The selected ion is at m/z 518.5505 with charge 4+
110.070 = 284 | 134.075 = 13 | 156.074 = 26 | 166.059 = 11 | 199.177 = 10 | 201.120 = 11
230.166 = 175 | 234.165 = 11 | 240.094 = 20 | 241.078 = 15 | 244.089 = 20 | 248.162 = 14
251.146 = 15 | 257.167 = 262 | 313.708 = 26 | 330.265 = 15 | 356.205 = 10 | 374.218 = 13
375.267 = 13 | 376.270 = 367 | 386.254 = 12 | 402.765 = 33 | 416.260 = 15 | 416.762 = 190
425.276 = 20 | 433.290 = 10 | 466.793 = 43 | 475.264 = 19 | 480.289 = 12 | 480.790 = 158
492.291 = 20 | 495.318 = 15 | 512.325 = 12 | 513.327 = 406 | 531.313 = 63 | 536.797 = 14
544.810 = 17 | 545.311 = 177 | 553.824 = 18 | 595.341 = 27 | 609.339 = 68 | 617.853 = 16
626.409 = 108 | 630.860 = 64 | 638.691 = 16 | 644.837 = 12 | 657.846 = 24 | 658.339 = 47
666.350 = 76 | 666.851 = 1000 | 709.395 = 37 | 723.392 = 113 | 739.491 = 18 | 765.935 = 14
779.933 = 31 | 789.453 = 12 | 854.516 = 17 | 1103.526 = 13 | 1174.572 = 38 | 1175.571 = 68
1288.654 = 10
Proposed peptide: (+229.16)-GSTK(+229.16)QEQDLLHK(+229.16)
Chance of being right: 99%
Modified residues: a TMT 6/10/11-plex tag on the N-terminus, a TMT 6/10/11-plex tag on K4 and a TMT 6/10/11-plex tag on K12; Elemental formula: C82[13C]12H158N21[15N]3O27; Precursor mass error: -15.1 ppm; Intensity explained: 81%; Bonds covered: 10 of 11; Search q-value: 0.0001; Stretches of unproven order: G1-S2
Annotated peaks:
imm. H 110.070
intact tag 230.166
int QD 244.089
int LH 251.146
y2++ 257.167
y3++ 313.708
b2-H2O 356.205
b2 374.218
y1 376.270
b4++ 416.762
b3 475.264
b5++ 480.790
y2-H2O 495.318
y2 513.327
b6-NH3++ 536.797
b6++ 545.311
b7++ 609.339
y3 626.409
b8-H2O++ 657.846
b8-NH3++ 658.339
b8++ 666.851
b9++ 723.392
y4 739.491
b10++ 779.933
y5 854.516

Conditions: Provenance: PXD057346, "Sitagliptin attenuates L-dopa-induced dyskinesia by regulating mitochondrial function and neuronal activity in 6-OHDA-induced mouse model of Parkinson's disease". Derived from Mus musculus. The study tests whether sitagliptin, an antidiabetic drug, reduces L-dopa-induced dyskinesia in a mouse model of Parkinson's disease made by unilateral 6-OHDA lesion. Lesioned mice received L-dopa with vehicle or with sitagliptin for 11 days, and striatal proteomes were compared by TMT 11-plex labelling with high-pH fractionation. The enzyme used for digestion was trypsin. Instrument used: Orbitrap Exploris 240. Fragmentation used: HCD.